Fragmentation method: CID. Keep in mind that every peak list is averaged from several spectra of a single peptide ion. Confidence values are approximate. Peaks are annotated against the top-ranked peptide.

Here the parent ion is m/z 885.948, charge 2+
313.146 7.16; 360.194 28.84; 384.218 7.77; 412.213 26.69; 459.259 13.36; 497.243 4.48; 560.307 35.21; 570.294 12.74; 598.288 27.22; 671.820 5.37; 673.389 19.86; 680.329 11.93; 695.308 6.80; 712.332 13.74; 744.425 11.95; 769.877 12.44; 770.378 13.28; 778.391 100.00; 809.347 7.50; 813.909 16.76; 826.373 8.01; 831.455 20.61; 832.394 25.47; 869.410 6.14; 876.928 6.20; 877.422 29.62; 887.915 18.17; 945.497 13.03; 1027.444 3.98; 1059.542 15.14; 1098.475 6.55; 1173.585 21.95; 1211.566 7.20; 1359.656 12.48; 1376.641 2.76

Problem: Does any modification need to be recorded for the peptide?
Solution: No modification to report.

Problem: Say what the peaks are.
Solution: 360.194 is y3 | 459.259 is y4 | 560.307 is y5 | 673.389 is y6 | 744.425 is y7 | 831.455 is y8 | 945.497 is y9 | 1059.542 is y10 | 1173.585 is y11 | 1359.656 is y12 | 680.329 is y12(2+) | 778.391 is y14(2+) | 813.909 is y15(2+) | 313.146 is b4 | 412.213 is b5 | 598.288 is b6 | 712.332 is b7 | 826.373 is b8 | 1027.444 is b10 | 1098.475 is b11 | 1211.566 is b12 | 671.820 is y12-NH3(2+) | 769.877 is y14-NH3(2+) | 695.308 is b7-NH3 | 809.347 is b8-NH3 | 384.218 is a5 | 570.294 is a6 | 876.928 is prec-H2O(2+) | 877.422 is prec-NH3(2+) | 497.243 is internal PVWN | 770.378 is y14-NH3(2+)+i

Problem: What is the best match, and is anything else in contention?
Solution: SGAPVWNNNSALTVGQR (prob. 99%)